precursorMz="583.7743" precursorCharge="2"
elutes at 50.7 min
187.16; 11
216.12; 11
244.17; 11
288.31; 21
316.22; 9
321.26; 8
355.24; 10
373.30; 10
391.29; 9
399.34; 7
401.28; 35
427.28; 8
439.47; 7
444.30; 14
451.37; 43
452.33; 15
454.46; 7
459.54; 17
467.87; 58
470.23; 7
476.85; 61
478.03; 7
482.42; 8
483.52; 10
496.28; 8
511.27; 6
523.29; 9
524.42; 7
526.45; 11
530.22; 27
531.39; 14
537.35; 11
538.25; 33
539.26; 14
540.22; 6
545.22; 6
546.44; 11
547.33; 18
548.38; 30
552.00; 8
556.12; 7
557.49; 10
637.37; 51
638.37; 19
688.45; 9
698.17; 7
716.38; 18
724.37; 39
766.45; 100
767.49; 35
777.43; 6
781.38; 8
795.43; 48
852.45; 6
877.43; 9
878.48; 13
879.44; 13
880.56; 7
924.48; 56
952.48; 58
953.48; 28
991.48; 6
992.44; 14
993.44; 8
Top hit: DVE[Carbamidomethyl]EWYIR, 0.80; or [Carbamidomethyl]-DVEEWYIR, 0.05
Positional isomers that this scan does not fully resolve.
Precursor neutral mass: 1165.534 Da
Fragment ions for the first candidate:
- a2, 187.16
- y2, 288.31
- a3, 373.30
- b3, 401.28
- y3, 451.37
- y3 iso1, 452.33
- y6²⁺, 476.85
- y7²⁺, 526.45
- b4, 530.22
- y4, 637.37
- y4 iso1, 638.37
- b5, 716.38
- y5, 766.45
- y5 iso1, 767.49
- y6, 952.48
- y6 iso1, 953.48
- b7, 992.44
- b7 iso1, 993.44

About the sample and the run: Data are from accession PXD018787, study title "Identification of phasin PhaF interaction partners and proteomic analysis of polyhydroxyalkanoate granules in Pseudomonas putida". Origin (species): Pseudomonas putida KT2440. Pull-down eluates or isolated PHA granules run briefly on SDS-PAGE, two gel slices trypsin-digested; nanoLC on Acclaim PepMap C18 (110 min gradient), LTQ-Orbitrap Velos positive mode, top-15 CID. The sample: strain: KT2440; material: PHA granules; medium: M63 nitrogen-limited minimal medium with 15 mM sodium octanoate; time: 24 hours; extract: sucrose gradient granule isolation. The protease used was trypsin. Acquisition: CID on LTQ Orbitrap Velos. MS2 resolution: low (0.5 m/z tolerance).